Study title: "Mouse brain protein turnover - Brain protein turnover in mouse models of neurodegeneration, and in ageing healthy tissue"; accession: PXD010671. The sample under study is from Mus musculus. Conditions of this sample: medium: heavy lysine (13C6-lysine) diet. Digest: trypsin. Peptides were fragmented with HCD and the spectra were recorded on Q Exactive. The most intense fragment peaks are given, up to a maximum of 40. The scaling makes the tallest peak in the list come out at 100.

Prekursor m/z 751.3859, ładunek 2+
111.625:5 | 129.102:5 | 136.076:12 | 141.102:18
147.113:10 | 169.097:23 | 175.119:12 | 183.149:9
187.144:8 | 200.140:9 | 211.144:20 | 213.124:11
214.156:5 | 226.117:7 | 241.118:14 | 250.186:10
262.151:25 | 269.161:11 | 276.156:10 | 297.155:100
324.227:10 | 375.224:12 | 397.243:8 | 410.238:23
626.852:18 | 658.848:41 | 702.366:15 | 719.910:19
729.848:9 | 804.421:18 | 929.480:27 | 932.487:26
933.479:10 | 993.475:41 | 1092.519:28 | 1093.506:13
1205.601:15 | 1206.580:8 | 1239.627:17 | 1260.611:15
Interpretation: [+26.0157]-AAQLC[+57.0215]GAGMAAVVEK
Reliability: probable
Mods: an acetaldehyde adduct on the N-terminus and carbamidomethylation on C5 | Monoisotopic mass: 1500.7429 Da | Precursor error: +9.6 ppm | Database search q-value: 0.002 | Protein match: Hexokinase-1 (Hk1, P17710) | Observed mass: 1500.757 Da
Annotated peaks: 129.10 y1-H2O, 141.10 a2, 147.11 y1, 169.10 b2, 269.16 a3, 276.16 y2, 297.16 b3, 375.22 y3, 410.24 b4, 804.42 y8, 932.49 y10, 1092.52 y11, 1205.60 y12